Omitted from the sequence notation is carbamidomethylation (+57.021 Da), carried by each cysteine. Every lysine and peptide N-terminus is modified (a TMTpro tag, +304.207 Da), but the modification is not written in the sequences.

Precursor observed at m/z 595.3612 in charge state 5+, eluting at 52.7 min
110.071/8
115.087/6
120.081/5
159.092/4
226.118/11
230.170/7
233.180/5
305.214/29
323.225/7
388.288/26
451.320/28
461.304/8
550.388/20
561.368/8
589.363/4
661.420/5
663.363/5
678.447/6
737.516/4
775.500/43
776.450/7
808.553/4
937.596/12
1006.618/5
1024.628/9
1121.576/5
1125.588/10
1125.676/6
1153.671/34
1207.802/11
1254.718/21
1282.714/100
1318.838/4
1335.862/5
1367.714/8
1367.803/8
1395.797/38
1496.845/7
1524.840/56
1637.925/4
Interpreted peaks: {"int. PQ": 226.118, "cleaved tag": 305.214, "y1": 451.320, "y2": 550.388, "int. QK": 561.368, "y3-NH3": 661.420, "y3": 678.447, "b1": 737.516, "y4": 775.500, "b2": 808.553, "b3": 937.596, "b4-H2O": 1006.618, "b4": 1024.628, "a5": 1125.676, "b5": 1153.671, "y5": 1207.802, "a6": 1254.718, "b6": 1282.714, "y6-NH3": 1318.838, "y6": 1335.862, "a7": 1367.803, "b7": 1395.797, "a8": 1496.845, "b8": 1524.840, "b9": 1637.925}
Peptide: KAESEELEIQKPQVK
ID confidence: 99%
Modified residues: only the fixed ones
Chemical formula: C108[13C]28H230N24[15N]8O39
Precursor mass error: -0.1 ppm
Explained intensity: 81%
Bond coverage: 14 of 14
Protein: SRC kinase signaling inhibitor 1 (Srcin1, Q9QXY2)
Position in protein: 1074-1088
Precursor neutral mass: 2971.770 Da
Residues whose order the peaks leave open: none

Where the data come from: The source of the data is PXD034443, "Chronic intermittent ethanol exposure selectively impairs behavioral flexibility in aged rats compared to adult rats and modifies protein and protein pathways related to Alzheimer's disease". The sample under study is from Rattus norvegicus. Sample conditions: material: hippocampus; time: aged (70 weeks old at start); tmt mix: ethanol gavage and water gavage rats; fraction: 17. The enzyme used for digestion was trypsin. The experiment used Q Exactive HF as its mass spectrometer.